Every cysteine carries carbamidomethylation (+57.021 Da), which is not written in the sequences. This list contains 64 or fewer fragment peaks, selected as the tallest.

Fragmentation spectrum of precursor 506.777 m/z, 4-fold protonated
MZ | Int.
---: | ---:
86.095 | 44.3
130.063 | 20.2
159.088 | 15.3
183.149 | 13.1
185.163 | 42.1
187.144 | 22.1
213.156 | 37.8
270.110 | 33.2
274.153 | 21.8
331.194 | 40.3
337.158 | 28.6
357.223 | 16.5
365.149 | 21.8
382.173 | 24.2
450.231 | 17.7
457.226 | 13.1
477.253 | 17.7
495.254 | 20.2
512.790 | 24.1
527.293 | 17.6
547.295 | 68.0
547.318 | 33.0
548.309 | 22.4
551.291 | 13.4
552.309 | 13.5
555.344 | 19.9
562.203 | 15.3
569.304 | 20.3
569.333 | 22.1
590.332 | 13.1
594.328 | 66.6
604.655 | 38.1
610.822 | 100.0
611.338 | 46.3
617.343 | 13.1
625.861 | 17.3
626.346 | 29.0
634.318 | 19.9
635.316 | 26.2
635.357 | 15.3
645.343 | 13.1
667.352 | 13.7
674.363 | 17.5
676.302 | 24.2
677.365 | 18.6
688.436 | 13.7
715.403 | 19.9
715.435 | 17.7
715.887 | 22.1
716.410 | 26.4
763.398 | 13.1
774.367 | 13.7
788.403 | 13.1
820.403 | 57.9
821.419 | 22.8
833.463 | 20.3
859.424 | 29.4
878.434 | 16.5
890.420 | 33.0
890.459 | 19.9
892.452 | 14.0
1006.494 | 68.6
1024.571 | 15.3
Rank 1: VLPGDYEILATHPTWALK (probable)
Mods: none | Chemical formula: C96H146N22O26 | Calculated mass: 2023.0779 Da | Cleavages seen: 5 of 17 | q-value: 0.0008 | Neutral mass: 2023.079 Da
Identified fragments: 86.095 Imm-L/I; 185.163 a2; 213.156 b2; 512.790 y9^2; 569.333 y10^2; 604.655 y16^3; 617.343 y11-NH3^2; 625.861 y11^2; 715.403 y6; 763.398 y13-NH3^2; 774.367 b7; 1024.571 y9

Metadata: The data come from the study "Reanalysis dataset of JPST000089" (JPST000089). Species of origin: Homo sapiens. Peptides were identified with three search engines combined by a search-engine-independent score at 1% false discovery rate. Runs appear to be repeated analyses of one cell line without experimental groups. The sample: strain: TIG-120; material: dermal fibroblast cells. For digestion, trypsin was used. Data acquired on TripleTOF 5600.